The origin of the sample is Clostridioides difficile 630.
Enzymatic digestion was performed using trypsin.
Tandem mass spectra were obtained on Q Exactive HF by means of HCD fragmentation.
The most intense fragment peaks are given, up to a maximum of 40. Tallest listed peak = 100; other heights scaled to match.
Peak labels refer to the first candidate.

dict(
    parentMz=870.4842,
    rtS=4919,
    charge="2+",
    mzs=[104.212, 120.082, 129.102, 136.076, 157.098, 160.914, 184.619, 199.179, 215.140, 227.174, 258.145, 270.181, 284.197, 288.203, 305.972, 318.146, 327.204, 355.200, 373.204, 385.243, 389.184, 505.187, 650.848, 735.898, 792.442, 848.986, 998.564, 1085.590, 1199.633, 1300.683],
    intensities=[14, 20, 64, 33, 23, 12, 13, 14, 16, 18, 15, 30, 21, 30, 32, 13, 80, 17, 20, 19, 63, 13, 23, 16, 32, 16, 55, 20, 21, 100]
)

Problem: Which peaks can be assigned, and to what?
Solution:
129.102,a1
157.098,b1
215.140,internal LT
258.145,internal EK
270.181,b2
284.197,internal IGL
288.203,y2
327.204,b3
355.200,internal PEK
385.243,internal IGLT
650.848,y11^2
735.898,y13^2
792.442,y14^2
998.564,y8
1085.590,y9
1199.633,y10
1300.683,y11

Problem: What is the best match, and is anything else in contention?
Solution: (carb)-IIGLTNSPEKLNEIR - 0.85

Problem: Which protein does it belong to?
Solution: Putative pyruvate, phosphate dikinase regulatory protein (CD630_24110, Q181Z6), residues 195 to 209.

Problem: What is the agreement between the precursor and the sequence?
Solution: The m/z should be 870.4862 in theory, so the error is -2.2 ppm.